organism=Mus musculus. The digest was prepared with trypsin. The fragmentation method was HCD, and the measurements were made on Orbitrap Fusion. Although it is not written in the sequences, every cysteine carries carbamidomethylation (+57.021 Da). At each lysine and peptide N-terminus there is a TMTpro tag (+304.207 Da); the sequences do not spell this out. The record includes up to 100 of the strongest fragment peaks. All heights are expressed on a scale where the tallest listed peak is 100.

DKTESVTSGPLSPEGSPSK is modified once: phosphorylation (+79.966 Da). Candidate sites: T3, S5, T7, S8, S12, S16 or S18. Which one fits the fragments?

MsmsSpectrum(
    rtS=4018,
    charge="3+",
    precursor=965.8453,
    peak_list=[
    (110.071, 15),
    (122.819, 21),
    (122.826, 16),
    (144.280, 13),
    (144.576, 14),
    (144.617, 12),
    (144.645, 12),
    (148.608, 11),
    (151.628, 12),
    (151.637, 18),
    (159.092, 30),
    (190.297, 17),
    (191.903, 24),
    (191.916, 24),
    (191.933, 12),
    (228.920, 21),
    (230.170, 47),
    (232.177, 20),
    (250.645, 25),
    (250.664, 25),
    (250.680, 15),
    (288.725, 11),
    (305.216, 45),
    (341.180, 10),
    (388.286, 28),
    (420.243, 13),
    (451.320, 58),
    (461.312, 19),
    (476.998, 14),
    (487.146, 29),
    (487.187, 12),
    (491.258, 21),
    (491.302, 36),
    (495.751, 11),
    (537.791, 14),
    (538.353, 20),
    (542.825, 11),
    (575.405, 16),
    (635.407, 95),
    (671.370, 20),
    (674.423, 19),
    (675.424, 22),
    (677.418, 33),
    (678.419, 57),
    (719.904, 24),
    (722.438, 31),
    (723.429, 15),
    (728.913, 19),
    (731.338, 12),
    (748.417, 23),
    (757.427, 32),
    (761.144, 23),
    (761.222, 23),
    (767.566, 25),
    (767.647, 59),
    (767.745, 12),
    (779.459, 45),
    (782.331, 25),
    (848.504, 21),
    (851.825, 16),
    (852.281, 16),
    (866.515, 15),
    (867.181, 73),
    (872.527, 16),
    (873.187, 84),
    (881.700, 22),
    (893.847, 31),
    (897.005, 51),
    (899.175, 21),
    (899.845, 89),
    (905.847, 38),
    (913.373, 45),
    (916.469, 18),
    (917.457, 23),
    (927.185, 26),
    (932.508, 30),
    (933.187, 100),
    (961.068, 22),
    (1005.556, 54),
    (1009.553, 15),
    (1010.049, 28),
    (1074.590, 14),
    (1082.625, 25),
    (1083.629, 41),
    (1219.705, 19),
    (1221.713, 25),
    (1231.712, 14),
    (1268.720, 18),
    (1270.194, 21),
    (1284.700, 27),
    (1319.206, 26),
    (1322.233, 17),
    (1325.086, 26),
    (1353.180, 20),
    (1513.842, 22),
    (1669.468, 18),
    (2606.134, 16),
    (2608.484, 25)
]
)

A fit to b8(2+) at 728.913, b9(2+) at 757.427 and b9 at 1513.842 is obtained with S12 and not with S8. Ion(s) y4 at 722.438, y5 at 779.459 and y7 at 1005.556: match for S12, no match for S16. S12, not T7, is consistent with b8(2+) at 728.913, b9(2+) at 757.427 and b9 at 1513.842. The modified residue is S12: DKTESVTSGPLS[+79.9663]PEGSPSK.

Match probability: 0.99
Fragment ions:
305.216,cleaved tag
420.243,b1
451.320,y1
537.791,y8-H3PO4(2+)
538.353,y2
635.407,y3
671.370,y11-H3PO4(2+)
719.904,b8-H2O(2+)
722.438,y4
728.913,b8(2+)
748.417,b9-H2O(2+)
757.427,b9(2+)
779.459,y5
897.005,b12-H3PO4(2+)
933.187,precursor-H3PO4(3+)
1005.556,y7
1010.049,b14-H3PO4(2+)
1513.842,b9